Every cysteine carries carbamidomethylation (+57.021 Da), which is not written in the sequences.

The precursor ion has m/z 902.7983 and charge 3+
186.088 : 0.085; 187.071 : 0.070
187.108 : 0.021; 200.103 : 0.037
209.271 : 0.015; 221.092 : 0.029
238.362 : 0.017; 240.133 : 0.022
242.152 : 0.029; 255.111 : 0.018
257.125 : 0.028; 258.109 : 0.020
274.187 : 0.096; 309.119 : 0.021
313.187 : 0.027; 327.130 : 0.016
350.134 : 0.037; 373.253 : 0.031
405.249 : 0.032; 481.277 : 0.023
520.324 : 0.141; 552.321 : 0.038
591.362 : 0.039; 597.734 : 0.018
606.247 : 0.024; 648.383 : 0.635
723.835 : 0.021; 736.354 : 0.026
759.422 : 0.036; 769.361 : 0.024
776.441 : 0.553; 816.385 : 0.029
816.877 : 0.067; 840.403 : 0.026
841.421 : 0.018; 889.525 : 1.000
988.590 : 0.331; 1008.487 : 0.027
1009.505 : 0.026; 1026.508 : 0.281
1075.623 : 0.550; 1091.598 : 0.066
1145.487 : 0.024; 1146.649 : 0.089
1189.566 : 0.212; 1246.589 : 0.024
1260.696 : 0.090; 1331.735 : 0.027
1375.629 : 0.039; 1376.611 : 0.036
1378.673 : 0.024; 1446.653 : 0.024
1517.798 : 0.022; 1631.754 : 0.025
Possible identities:
  KYLFGCASVYGEANASVIQGAFVVR 99%
Modified residues: only the fixed ones | Chemical formula: C123H188N32O35S | Monoisotopic mass: 2705.3636 Da | Mass error: +3.5 ppm | Matched intensity: 89% | Bond coverage: 19 of 24 | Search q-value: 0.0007 | Protein match: Elongation factor 1-gamma (BJF96_g5925, A0A2J8CL00) | Protein positions: 324-348 | Observed mass: 2705.373 Da
Labelled peaks: 274.187 [y2] | 373.253 [y3] | 520.324 [y4] | 591.362 [y5] | 648.383 [y6] | 776.441 [y7] | 889.525 [y8] | 988.590 [y9] | 1075.623 [y10] | 1146.649 [y11] | 1260.696 [y12] | 1331.735 [y13] | 1517.798 [y15] | 405.249 [b3] | 552.321 [b4] | 769.361 [b6] | 840.403 [b7] | 1026.508 [b9] | 1189.566 [b10] | 1246.589 [b11] | 1375.629 [b12] | 1446.653 [b13] | 723.835 [b13²⁺] | 1631.754 [b15] | 816.385 [b15²⁺] | 1008.487 [b9-H2O] | 186.088 [int AN] | 187.071 [int GE] | 187.108 [int SV] | 221.092 [int YG] | 257.125 [int ANA] | 258.109 [int GEA] | 350.134 [int YGE]

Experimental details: Species of origin: Verticillium dahliae JR2. The protease used was trypsin. These spectra were measured on Q Exactive HF. The peak lists were processed by MaxQuant, which moves fragments of known charge to their 1+ m/z.